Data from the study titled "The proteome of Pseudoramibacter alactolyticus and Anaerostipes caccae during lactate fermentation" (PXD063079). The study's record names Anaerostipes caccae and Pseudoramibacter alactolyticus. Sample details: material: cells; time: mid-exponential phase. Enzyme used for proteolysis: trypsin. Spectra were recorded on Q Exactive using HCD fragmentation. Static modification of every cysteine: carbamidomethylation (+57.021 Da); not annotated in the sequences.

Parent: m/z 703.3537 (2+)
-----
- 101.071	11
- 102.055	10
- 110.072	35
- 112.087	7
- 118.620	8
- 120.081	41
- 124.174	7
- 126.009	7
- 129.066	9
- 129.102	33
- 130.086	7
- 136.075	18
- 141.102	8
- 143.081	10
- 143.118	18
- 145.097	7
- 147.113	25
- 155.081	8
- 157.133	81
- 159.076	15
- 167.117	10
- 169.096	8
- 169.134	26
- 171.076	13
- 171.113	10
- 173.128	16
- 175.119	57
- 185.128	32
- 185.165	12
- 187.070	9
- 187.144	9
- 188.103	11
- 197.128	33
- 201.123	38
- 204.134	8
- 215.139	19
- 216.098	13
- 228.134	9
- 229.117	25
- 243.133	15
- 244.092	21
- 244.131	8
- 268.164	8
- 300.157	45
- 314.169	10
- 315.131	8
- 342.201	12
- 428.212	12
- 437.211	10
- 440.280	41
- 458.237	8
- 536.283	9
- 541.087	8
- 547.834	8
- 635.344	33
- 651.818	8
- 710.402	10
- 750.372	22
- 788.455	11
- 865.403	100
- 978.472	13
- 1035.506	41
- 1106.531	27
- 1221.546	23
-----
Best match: ALDAGIN[Deamidated]DVVFDR - very strong
Molecular formula: C61H96N16O22
Precursor mass error: +3.1 ppm
Intensity explained: 57%
Bond coverage: 10 of 12
Protein match: Large ribosomal subunit protein uL18 (rplR, E6MHL0)
Residues: 87-99
Protein's organism: Pseudoramibacter alactolyticus
Neutral mass: 1404.693 Da
Peak assignments:
* 101.071 = int(AG-CO)
* 112.087 = immonium R-NH3
* 120.081 = immonium F
* 129.066 = int(AG)
* 143.118 = int(GI-CO)
* 157.133 = a2
* 159.076 = int(DA-CO)
* 167.117 = b2-H2O
* 171.113 = int(GI)
* 175.119 = y1
* 185.128 = b2
* 187.070 = int(DA)
* 201.123 = int(LD-CO)
* 229.117 = int(LD)
* 244.092 = int(DAG)
* 300.157 = b3
* 314.169 = int(DVV)
* 428.212 = b5
* 437.211 = y3
* 536.283 = y4
* 635.344 = y5
* 750.372 = y6
* 865.403 = y7
* 978.472 = y8
* 1035.506 = y9
* 1106.531 = y10